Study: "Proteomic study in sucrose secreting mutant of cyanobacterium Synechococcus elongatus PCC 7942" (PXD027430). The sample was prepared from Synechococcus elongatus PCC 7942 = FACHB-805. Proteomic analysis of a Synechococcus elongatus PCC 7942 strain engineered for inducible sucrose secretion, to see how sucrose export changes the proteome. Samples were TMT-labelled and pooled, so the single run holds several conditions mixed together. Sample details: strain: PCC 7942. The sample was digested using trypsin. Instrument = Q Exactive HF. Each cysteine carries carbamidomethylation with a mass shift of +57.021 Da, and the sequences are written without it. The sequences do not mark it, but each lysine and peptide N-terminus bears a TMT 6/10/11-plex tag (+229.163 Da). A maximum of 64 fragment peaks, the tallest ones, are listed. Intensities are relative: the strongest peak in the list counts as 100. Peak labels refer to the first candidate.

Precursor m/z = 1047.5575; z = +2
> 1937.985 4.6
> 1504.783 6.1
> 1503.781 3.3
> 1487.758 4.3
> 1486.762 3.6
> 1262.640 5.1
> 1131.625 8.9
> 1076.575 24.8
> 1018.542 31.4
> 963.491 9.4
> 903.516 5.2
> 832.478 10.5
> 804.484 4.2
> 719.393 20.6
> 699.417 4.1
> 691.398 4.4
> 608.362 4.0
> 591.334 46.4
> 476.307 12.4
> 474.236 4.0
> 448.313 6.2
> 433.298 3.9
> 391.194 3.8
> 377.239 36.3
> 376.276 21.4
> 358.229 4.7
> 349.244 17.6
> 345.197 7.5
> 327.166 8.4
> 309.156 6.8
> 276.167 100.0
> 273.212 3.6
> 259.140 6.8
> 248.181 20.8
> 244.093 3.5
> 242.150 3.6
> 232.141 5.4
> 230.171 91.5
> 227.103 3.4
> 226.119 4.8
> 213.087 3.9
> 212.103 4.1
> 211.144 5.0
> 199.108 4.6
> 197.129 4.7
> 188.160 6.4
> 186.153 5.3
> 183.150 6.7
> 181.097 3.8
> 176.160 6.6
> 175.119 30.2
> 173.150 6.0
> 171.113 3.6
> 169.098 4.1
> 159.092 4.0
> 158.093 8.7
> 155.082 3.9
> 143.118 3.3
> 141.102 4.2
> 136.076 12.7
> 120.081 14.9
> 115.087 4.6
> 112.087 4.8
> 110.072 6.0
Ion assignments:
m/z 175.119: y1 +R
m/z 276.167: y2 +T
m/z 391.194: y3 +D
m/z 963.491: y8
m/z 1076.575: y9 +L
m/z 1262.640: y11 +AD
m/z 1503.781: y13 +QL
m/z 377.239: b1 +F
m/z 476.307: b2 +V
m/z 591.334: b3 +D
m/z 719.393: b4 +Q
m/z 832.478: b5 +L
m/z 903.516: b6 +A
m/z 1018.542: b7 +D
m/z 1131.625: b8 +L
m/z 158.093: y1-NH3
m/z 259.140: y2-NH3
m/z 1486.762: y13-NH3
m/z 349.244: a1
m/z 448.313: a2
m/z 691.398: a4
m/z 804.484: a5
m/z 171.113: internal PT-CO
m/z 181.097: internal PT-H2O
m/z 183.150: internal LP-CO
m/z 199.108: internal PT
m/z 211.144: internal LP
m/z 242.150: internal QL
m/z 244.093: internal DQ
m/z 309.156: internal PTQ-H2O
m/z 327.166: internal PTQ
m/z 474.236: internal PTQF
m/z 112.087: imm R-NH3
m/z 120.081: imm F
m/z 230.171: intact tag
m/z 1487.758: y13-NH3 isotope
Interpretation: FVDQLADLPTQFVDTR
ID confidence: 0.99
Alternatives: none close
Modified residues: only the fixed ones; Elemental formula: C92[13C]4H149N22[15N]O29; Theoretical neutral mass: 2093.0996 Da; Precursor mass error: +0.4 ppm; Share of listed intensity explained: 76%; Bonds covered: 11 of 15; Neutral mass: 2093.100 Da